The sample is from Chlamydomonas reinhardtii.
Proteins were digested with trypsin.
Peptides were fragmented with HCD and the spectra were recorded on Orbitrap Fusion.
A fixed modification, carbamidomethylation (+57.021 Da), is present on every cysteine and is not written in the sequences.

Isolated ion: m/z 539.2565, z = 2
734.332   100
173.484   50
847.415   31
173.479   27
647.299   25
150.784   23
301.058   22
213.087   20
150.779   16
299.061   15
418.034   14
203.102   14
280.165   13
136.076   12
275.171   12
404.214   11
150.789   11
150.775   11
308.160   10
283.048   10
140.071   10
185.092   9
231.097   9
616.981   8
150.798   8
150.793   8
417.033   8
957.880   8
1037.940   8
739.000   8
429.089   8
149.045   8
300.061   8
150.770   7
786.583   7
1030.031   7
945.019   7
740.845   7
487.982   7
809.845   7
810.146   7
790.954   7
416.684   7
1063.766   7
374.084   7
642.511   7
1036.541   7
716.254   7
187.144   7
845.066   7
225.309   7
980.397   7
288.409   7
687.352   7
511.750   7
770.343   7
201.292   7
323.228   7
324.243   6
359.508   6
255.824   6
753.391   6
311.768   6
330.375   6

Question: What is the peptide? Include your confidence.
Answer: ETLSNEEQK - firm

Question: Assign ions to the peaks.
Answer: [(275.17, "y2 +QK"), (404.21, "y3 +E"), (647.30, "y5 +NE"), (734.33, "y6 +S"), (847.42, "y7 +L"), (231.10, "b2 +ET"), (213.09, "b2-H2O"), (203.10, "a2")]

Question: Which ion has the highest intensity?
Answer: The peak at m/z 734.332 is assigned to y6, which represents the last 6 residues (SNEEQK), charge 1+.

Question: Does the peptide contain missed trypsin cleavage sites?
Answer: Zero.